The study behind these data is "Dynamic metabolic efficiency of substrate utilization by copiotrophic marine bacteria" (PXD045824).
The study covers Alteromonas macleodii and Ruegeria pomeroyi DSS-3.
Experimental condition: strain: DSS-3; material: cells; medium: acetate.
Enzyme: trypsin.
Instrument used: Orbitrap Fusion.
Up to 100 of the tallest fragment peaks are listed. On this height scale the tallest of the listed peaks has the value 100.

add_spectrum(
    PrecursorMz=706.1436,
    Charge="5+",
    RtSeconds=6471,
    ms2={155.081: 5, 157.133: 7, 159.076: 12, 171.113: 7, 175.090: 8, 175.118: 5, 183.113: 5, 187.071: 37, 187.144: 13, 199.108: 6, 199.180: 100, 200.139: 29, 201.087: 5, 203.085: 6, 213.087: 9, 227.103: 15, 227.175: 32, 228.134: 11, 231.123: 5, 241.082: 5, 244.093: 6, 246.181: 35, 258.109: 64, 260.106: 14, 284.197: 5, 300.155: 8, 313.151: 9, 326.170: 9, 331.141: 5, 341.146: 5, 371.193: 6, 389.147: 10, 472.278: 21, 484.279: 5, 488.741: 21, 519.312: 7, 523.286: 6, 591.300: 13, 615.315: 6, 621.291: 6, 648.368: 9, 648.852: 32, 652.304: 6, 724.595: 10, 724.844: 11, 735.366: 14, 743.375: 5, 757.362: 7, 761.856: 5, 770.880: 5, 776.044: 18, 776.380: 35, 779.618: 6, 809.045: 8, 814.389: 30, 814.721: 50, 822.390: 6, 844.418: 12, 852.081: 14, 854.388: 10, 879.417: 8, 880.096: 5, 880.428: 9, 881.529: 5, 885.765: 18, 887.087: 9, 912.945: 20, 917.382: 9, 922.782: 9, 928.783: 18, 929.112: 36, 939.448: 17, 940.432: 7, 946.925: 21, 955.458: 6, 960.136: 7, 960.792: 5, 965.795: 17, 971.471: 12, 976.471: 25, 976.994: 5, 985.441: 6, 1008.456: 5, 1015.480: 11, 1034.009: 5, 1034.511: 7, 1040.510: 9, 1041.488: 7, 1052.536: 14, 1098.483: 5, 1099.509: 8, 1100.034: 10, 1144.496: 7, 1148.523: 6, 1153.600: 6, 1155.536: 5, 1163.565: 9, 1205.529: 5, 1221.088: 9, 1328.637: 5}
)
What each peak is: 246.181 y2 +VK | 472.278 y4 +PE | 519.312 y9²⁺ | 648.852 y12²⁺ +SGD | 770.880 y14²⁺ +ED | 844.418 y15²⁺ +F | 912.945 y16²⁺ +H | 976.994 y17²⁺ +K | 1034.009 y18²⁺ +N | 1163.565 y21²⁺ +GAM | 776.044 y21³⁺ | 1221.088 y22²⁺ +D | 814.389 y22³⁺ | 852.081 y23³⁺ +I | 885.765 y24³⁺ +T | 928.783 y25³⁺ +E | 971.471 y26³⁺ +Q | 227.175 b2 +LL | 284.197 b3 +G | 484.279 b5 +EA | 615.315 b6 +M | 743.375 b7 +Q | 976.471 b27³⁺ | 955.458 b9-H2O | 199.180 a2 | 244.093 DGA internal | 258.109 GEA internal | 260.106 GAM internal | 300.155 LGE internal | 326.170 PEV internal | 331.141 AMQ internal | 371.193 LGEA internal | 389.147 MQE internal | 776.380 y21³⁺ iso1 | 814.721 y22³⁺ iso1 | 929.112 y25³⁺ iso1 | 1034.511 y18²⁺ iso1
Rank 1: LLGEAMQETIDGAMNKHFEDSGDRPALQPEVK, secure
Monoisotopic mass: 3525.6868 Da | Bonds covered: 19 of 31 | Protein match: Trigger factor (tig, Q5LR43) | Measured neutral mass: 3525.682 Da